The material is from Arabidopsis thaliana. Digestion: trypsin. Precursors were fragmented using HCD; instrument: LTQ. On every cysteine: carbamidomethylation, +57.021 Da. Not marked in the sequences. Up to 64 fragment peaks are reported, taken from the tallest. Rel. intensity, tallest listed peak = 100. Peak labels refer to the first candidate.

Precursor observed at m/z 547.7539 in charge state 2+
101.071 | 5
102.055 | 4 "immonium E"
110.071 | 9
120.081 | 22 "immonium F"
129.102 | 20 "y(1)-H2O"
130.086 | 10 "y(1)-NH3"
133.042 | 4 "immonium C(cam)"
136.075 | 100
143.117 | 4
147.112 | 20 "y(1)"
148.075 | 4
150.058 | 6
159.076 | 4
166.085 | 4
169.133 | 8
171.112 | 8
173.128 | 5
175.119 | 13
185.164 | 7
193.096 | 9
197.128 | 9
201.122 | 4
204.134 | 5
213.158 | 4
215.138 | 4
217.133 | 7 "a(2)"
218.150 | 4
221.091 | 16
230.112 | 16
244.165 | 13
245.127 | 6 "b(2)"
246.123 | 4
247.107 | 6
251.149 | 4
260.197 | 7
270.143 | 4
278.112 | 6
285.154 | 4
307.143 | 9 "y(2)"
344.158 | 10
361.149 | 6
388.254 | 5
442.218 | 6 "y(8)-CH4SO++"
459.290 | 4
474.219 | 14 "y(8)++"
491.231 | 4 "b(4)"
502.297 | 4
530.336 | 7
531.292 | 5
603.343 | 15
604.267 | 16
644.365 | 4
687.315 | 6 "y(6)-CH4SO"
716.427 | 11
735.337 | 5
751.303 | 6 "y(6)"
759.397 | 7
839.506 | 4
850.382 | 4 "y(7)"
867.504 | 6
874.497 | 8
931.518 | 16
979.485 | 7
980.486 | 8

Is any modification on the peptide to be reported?
Yes. Modification entry: oxidation on M4.

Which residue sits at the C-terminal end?
It is lysine (K).

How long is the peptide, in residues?
Residues: 9.

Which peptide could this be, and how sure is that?
FPVM(+15.99)PAECK (firm, 99%)
Likely interfering peptide: IGYDNAAAVAK [z=2] - 171.112 is b(2), 218.150 is y(2), 388.254 is y(4), 459.290 is y(5), 759.397 is y(8), 979.485 is y(10)